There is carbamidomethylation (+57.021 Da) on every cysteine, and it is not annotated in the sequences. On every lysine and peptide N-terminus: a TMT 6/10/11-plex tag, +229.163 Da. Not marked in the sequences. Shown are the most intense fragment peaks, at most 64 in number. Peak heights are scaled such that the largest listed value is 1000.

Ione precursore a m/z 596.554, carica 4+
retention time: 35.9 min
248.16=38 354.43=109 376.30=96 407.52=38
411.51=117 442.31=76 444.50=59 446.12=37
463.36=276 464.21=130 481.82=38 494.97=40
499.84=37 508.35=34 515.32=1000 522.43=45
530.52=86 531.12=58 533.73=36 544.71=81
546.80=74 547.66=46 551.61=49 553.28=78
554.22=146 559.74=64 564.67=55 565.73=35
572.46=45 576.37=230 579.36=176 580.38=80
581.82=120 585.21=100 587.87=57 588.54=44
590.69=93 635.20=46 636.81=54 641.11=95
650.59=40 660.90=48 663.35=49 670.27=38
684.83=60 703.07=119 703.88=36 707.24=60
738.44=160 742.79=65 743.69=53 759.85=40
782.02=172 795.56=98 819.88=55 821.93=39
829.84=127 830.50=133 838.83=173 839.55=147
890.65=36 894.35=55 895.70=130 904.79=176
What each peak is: y1 +K (376.30), y2 +S (463.36), y3 +I (576.37), y11 2+ (703.07), y12 2+ +A (738.44), y13 2+ +S (782.02), b2 +LV (442.31), b3 +H (579.36), b5 2+ +QN (411.51), b12 2+ (759.85), b13 2+ +A (795.56), b15 2+ +SM (904.79), b15-H2O 2+ (895.70), b4 2+ or y4 2+ (354.43), b14-H2O 2+ or y14-H2O 2+ (829.84), y14 2+ or b14 2+ (838.83), b3 isotope (580.38)
Call: LVHQNSASDDAEASMISK and a sodium ion in place of a proton (+21.982 Da), position not fixed by the fragments (confidence 0.90)

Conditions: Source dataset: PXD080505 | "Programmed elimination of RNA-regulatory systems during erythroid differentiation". Organisms in this study: Homo sapiens and Mus musculus. Sorted reticulocytes lysed in urea, reduced/alkylated, chloroform-methanol precipitated, Trypsin/LysC digested, TMT labeled, pooled, basic pH reversed-phase fractionated (12 fractions), nanoLC on Accucore C18, Orbitrap Lumos/Ascend with FAIMS in SPS-MS3 mode. The sample: material: sorted blood reticulocytes; method: TMT multiplexed, SPS-MS3 with FAIMS; fraction: BPRP fraction 03. Digestion was done with trypsin. Fragmentation used: CID. Fragments were measured at unit resolution, so match them within 0.5 m/z.